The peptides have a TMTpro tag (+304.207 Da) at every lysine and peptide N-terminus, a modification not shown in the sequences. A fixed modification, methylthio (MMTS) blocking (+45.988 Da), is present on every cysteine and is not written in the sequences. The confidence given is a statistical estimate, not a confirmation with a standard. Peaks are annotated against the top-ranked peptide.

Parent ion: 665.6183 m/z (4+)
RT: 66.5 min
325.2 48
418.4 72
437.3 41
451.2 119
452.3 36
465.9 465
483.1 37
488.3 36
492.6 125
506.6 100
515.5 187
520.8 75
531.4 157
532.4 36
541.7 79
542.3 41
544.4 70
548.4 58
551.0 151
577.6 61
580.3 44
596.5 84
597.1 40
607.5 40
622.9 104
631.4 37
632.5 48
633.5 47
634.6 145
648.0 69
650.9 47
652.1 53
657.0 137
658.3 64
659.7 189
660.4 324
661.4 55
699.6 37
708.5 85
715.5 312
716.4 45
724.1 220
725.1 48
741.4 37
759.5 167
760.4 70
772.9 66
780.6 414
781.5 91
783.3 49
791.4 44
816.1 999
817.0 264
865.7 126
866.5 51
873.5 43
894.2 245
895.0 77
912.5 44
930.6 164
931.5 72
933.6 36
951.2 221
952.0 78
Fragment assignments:
ion	m/z
y4	488.3
y6 +AV	658.3
y11++	631.4
y12++ +G	659.7
y13++ +Q	724.1
y14++ +L	780.6
y15++ +A	816.1
y16++ +V	865.7
y17++ +G	894.2
y18++ +N	951.2
y18+++	634.6
b1 +L	418.4
b2 +L	531.4
b4 +EV	759.5
b5 +N	873.5
b6 +G	930.6
b6++	465.9
b7++ +V	515.5
b8++ +A	551.0
b6-H2O	912.5
b2 isotope	532.4
b4 isotope	760.4
b6 isotope	931.5
Interpretation: LLEVNGVALQGAEHHEAVEALR, 0.99
Theoretical neutral mass: 2658.4414 Da
Mass error: +1.0 ppm
Intensity explained: 57%
Bond coverage: 12 of 21
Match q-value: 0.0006
From protein: Protein scribble homolog (SCRIB, Q14160)
Measured neutral mass: 2658.444 Da
Residues whose order the peaks leave open: E3-V4, A12-E16, A17-V18, E19-R22

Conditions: The biological source of the sample is Homo sapiens. Proteolysis was carried out with trypsin. The measurements used Orbitrap Fusion Lumos as the mass spectrometer and CID for fragmentation. Low-resolution MS/MS; allow 0.5 m/z on fragment masses.